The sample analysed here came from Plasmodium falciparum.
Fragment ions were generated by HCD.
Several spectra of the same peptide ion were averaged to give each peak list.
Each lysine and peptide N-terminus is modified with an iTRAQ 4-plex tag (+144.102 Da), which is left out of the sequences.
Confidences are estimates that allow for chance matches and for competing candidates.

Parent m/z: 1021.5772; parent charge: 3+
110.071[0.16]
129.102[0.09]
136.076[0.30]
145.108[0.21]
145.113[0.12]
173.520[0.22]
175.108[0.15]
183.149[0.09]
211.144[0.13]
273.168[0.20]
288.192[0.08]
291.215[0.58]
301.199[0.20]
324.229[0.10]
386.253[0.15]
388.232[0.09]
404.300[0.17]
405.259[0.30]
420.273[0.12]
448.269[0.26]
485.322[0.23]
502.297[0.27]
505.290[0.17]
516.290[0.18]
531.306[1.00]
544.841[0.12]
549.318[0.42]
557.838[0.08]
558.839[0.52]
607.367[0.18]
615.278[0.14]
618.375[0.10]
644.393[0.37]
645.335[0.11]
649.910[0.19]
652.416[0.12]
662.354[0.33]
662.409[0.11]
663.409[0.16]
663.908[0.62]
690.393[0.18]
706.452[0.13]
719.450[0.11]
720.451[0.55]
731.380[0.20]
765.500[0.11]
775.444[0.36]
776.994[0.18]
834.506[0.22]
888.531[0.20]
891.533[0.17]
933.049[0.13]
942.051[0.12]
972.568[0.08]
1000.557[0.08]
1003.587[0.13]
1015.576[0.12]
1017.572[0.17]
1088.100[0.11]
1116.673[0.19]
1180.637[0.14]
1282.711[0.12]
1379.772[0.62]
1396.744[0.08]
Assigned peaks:
- 136.076: imm. Y
- 145.108: tag ion
- 183.149: int(LP-CO)
- 211.144: int(LP)
- 273.168: b1
- 291.215: y1
- 324.229: int(LPL)
- 386.253: b2
- 388.232: int(DK)
- 405.259: y2
- 485.322: b3
- 502.297: b6++
- 516.290: y3-NH3
- 558.839: b7++
- 607.367: b8++
- 645.335: y4-NH3
- 663.908: b9++
- 720.451: b10++
- 775.444: y5
- 776.994: b11++
- 834.506: b12++
- 888.531: y6
- 891.533: b13++
- 933.049: b14-H2O++
- 942.051: b14++
- 1003.587: b6
- 1015.576: precursor-H2O+++
- 1017.572: y7
- 1088.100: b16++
- 1116.673: b7
- 1180.637: y8
Candidate sequences: {"QLVMDKLPLLIDNTYEILEQNK": "99%"}
Chemical formula: C130[13C]9H232N31[15N]3O40S; Intensity explained: 52%; Backbone bonds with an ion: 17 of 21; Order not fixed by the main ion series: M4-K6, L18-Q20